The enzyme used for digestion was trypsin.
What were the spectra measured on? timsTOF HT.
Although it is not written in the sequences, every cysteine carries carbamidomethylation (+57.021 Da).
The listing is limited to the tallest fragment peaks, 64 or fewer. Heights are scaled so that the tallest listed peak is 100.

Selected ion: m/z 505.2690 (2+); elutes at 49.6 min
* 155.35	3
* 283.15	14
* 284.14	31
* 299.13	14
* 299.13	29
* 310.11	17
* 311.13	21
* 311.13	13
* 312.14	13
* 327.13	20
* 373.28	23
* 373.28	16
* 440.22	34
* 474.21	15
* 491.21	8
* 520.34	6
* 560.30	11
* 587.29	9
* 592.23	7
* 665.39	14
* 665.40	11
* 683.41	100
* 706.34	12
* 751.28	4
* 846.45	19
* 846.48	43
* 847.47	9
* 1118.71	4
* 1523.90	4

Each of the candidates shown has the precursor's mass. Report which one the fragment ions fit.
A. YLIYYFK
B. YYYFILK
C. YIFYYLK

Option: B; peptide: YYYFILK.

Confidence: 0.99
Annotated peaks: a2 (299.13) | b2 (327.13) | y3 (373.28) | y4 (520.34) | y5 (683.41) | y6 (846.48)